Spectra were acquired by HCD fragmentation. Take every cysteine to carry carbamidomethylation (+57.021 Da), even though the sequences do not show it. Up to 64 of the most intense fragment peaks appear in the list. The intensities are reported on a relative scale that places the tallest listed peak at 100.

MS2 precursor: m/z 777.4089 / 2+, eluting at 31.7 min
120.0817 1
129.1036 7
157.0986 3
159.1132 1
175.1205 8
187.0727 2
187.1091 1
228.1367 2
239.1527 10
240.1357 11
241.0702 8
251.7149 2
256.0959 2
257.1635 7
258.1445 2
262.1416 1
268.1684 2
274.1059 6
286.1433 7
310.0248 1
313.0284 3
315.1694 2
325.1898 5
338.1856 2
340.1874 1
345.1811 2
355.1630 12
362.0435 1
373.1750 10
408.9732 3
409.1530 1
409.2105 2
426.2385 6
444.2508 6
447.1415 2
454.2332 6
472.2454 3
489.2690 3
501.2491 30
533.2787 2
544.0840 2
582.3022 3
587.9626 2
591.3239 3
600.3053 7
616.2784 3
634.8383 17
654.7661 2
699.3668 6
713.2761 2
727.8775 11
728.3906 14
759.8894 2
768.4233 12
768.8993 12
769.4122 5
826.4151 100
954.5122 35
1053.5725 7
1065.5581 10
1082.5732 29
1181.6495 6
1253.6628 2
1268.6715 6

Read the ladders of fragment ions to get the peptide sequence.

The precursor m/z of 777.4089 at charge 2+ translates to a neutral mass of 1552.803 Da.

For the y series, read from the C-terminus and start from water plus a proton (19.018):
y1 175.1205: +156.1027 = R
y2 338.1856: +163.0651 = Y
y3 501.2491: +163.0635 = Y
y4 616.2784: +115.0293 = D
y6 826.4151: +210.1367 = possibly L/I + P (order not shown)
y7 954.5122: +128.0971 = K
y8 1082.5732: +128.0610 = Q
y9 1181.6495: +99.0763 = V
y10 1268.6715: +87.0220 = S
MH+ exceeds the last y ion by 285.14, corresponding to possibly E + R, or V + W (order not shown)

From the N-terminus, the b series, with one proton (1.007) as its origin:
b 157.0986: +156.0913 = possibly R, or G + V (order not shown)
b 286.1433: +129.0447 = E
b 373.1750: +87.0317 = S
b 472.2454: +99.0704 = V
b 600.3053: +128.0599 = Q
b 728.3906: +128.0853 = K
b 1053.5725: +325.1819 = a gap, not read here
Remaining mass between the last b ion and MH+ - H2O: 482.23 = a gap, not read here

Putting the steps together: [156.0913]ESVQK[210.1367]DYYR. This is not a full sequence.

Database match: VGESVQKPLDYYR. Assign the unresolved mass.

156.0913 = VG (calculated 156.090)
210.1367 = PL (calculated 210.137)
The whole peptide comes to 1552.789 Da, against 1552.803 measured.

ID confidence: 0.99
What each peak is: 826.4151 -> y6; 954.5122 -> y7; 501.2491 -> y3; 1082.5732 -> y8; 634.8383 -> y10^2; 728.3906 -> b7; 768.8993 -> parent-NH3^2; 355.1630 -> b4-H2O; 727.8775 -> y12^2; 373.1750 -> b4; 1065.5581 -> y8-NH3; 175.1205 -> y1; 286.1433 -> b3; 129.1036 -> a2; 1053.5725 -> b10; 600.3053 -> b6; 257.1635 -> int QK; 444.2508 -> a5; 454.2332 -> b5-H2O; 1268.6715 -> y10; 274.1059 -> int GES; 1181.6495 -> y9; 699.3668 -> y11^2; 157.0986 -> b2; 616.2784 -> y4; 472.2454 -> b5; 591.3239 -> y9^2; 533.2787 -> y8-NH3^2; 256.0959 -> int GES-H2O; 338.1856 -> y2; 187.0727 -> int GE; 228.1367 -> int VQ; 345.1811 -> a4; 315.1694 -> int SVQ; 258.1445 -> a3; 159.1132 -> int SV-CO; 187.1091 -> int SV